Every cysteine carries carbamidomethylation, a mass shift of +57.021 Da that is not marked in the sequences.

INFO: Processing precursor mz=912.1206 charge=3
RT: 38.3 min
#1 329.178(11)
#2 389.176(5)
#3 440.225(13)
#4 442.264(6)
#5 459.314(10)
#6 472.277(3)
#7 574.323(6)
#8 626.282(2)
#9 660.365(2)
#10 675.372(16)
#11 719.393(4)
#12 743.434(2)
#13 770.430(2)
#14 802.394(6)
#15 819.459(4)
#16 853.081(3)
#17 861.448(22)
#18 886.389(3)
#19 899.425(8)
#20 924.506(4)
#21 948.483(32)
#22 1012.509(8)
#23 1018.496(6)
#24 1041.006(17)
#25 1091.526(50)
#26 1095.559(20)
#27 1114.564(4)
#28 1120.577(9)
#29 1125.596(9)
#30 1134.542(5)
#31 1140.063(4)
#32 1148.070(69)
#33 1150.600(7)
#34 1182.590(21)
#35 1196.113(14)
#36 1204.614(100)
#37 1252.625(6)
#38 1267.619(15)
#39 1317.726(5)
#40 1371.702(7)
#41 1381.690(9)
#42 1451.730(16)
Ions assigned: 574.323 y5, 675.372 y6, 861.448 y7, 948.483 y8, 1095.559 y9, 1182.590 y10, 1041.006 y18 2+, 1091.526 y19 2+, 1148.070 y20 2+, 1204.614 y21 2+, 440.225 b3, 924.506 b7, 1150.600 b9, 1451.730 b12, 329.178 y3-NH3, 442.264 y4-NH3, 1196.113 y21-NH3 2+
Putative peptide: YYLLTNRPEVSDTSFSWTDLQAK
Estimated confidence: 99%
Monoisotopic mass: 2733.3286 Da
Precursor mass error: +4.2 ppm
Explained intensity: 75%
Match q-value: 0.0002
Residues whose order the peaks leave open: N6-R7, P8-E9, V10-D12, D19-K23

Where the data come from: The sample under study is from Arabidopsis thaliana. The sample: material: rosette leaf, StrepTactin affinity eluate. Digestion: trypsin. Instrument used: Q Exactive.